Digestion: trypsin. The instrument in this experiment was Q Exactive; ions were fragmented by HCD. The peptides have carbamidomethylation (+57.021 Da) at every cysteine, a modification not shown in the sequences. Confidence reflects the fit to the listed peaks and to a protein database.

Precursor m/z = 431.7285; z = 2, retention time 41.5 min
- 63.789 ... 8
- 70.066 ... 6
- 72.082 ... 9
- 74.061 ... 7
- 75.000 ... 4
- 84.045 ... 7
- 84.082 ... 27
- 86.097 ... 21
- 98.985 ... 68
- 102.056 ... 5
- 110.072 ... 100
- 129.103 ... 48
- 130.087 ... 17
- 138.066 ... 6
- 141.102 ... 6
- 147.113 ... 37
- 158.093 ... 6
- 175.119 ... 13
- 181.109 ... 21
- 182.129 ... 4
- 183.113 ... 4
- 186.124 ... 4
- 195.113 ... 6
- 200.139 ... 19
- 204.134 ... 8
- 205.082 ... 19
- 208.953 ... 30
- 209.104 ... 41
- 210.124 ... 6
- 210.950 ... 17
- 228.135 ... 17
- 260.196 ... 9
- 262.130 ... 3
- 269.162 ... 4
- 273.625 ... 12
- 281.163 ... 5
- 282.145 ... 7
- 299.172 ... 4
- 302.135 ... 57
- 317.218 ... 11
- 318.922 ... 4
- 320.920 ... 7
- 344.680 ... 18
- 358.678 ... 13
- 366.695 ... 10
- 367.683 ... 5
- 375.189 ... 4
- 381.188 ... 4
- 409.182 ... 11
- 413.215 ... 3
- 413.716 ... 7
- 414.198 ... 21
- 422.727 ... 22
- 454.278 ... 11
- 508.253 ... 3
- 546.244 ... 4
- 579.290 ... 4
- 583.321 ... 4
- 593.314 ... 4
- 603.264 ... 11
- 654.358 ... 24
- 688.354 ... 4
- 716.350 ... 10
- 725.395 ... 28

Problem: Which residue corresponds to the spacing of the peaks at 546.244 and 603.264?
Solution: gap=57.020; residue=glycine (G); residue mass=57.021

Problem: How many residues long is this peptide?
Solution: The peptide has 8 residues.

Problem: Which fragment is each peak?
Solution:
* 147.113 = y1
* 260.196 = y2
* 317.218 = y3
* 454.278 = y4
* 583.321 = y5
* 654.358 = y6
* 725.395 = y7
* 209.104 = b2
* 409.182 = b4
* 546.244 = b5
* 273.625 = b5++
* 603.264 = b6
* 302.135 = b6++
* 716.350 = b7
* 358.678 = b7++
* 129.103 = y1-H2O
* 130.087 = y1-NH3
* 262.130 = b3-H2O
* 181.109 = a2
* 381.188 = a4
* 688.354 = a7
* 422.727 = precursor-H2O++
* 84.045 = imm. E-H2O
* 84.082 = imm. K-NH3
* 86.097 = imm. L/I
* 102.056 = imm. E
* 110.072 = imm. H

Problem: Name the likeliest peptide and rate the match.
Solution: HAAEHGLK - 0.90

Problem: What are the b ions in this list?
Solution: b2, b4, b5, b6 and b7.

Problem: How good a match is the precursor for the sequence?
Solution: The error is -3.8 ppm relative to the theoretical m/z of 431.7301.

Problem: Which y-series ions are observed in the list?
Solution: y1, y2, y3, y4, y5, y6 and y7.